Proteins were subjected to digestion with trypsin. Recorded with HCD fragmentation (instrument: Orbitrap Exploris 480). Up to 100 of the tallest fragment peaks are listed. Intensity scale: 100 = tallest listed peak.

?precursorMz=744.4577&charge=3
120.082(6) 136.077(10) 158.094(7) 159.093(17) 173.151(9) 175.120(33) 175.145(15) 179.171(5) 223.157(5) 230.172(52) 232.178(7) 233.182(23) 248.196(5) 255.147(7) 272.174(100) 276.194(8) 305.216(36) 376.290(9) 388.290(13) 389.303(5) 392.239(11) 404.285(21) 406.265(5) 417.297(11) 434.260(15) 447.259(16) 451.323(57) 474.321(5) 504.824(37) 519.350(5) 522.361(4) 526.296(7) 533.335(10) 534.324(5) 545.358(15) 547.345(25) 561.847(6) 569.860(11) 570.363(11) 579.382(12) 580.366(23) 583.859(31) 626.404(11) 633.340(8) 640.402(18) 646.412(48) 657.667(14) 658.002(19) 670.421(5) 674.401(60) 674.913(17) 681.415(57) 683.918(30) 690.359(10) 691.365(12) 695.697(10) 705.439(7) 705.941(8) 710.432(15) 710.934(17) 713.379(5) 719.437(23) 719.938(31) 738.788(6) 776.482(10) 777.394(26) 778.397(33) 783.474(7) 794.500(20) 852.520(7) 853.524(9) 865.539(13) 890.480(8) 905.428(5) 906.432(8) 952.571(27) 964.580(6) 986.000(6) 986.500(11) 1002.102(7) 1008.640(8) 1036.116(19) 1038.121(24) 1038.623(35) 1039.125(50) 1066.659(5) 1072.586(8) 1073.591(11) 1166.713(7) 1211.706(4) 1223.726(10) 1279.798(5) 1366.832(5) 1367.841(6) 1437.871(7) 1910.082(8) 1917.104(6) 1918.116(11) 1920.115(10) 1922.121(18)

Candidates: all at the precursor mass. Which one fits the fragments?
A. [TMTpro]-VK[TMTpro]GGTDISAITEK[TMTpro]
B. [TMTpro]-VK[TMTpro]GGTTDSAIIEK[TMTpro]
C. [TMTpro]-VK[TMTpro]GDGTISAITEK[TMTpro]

It is C, [TMTpro]-VK[TMTpro]GDGTISAITEK[TMTpro].

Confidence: 0.99
Peak identities: 451.323 (y1), 681.415 (y3), 504.824 (b4^2), 305.216 (cleaved tag), 583.859 (b6^2), 719.938 (b9^2 M+1), 683.918 (b8^2), 952.571 (y6), 719.437 (b9^2), 580.366 (y2), 404.285 (b1), 794.500 (y4), 640.402 (b7^2), 674.913 (b8-H2O^2), 710.934 (b9-H2O^2 M+1), 710.432 (b9-H2O^2), 865.539 (y5), 1223.726 (y9), 533.335 (b5^2), 776.482 (y4-H2O), 376.290 (a1), 1008.640 (b4), 1437.871 (b9), 1166.713 (b6), 738.788 (p-NH3^3), 1367.841 (b8 M+1), 1279.798 (b7), 1366.832 (b8)